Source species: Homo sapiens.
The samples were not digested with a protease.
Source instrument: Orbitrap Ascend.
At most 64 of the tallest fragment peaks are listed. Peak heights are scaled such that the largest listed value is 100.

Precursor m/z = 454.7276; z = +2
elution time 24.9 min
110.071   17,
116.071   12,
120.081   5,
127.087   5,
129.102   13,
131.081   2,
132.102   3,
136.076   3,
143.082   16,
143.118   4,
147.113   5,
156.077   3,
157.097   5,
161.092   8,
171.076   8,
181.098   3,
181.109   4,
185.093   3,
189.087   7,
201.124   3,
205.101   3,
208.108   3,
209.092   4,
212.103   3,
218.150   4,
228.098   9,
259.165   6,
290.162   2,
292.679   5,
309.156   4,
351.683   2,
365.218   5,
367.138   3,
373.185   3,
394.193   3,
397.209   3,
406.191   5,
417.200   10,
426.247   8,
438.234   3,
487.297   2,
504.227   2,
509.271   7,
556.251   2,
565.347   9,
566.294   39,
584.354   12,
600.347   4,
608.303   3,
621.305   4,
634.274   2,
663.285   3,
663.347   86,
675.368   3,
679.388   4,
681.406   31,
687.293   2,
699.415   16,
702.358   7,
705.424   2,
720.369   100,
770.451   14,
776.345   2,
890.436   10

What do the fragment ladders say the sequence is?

The precursor at m/z 454.7276 with charge 2+ has a neutral mass of 907.441 Da.

Here is the y series, read from the C-terminus and starting from water plus a proton (19.018):
y1 147.113: +128.095 = K
y2 218.150: +71.037 = A
y3 365.218: +147.068 = F
y5 509.271: +144.053 = a gap (could be G + S, in either order)
y6 566.294: +57.023 = G
y7 663.347: +97.053 = P
y8 720.369: +57.022 = G
Final y -> MH+: 188.08 = a gap (could be G + M, or S + T, in either order)

These steps get as far as [188.08 Da]GPG[144.053 Da]FAK, leaving the gaps open.

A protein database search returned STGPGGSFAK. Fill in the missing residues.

188.08 Da is ST, whose residues add up to 188.080.
144.053 Da is GS, whose residues add up to 144.053.
Calculated mass 907.440 Da; observed 907.441 Da.

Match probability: 99%
Interpreted peaks: immonium F = 120.081 | y1-18 = 129.102 | y1 = 147.113 | a2 = 161.092 | b2-18 = 171.076 | b2 = 189.087 | y2-17 = 201.124 | internal GPG = 212.103 | y2 = 218.150 | b3-18 = 228.098 | y8-18^2 = 351.683 | y3 = 365.218 | y5 = 509.271 | y6 = 566.294 | y7 = 663.347 | y8-18 = 702.358 | y8 = 720.369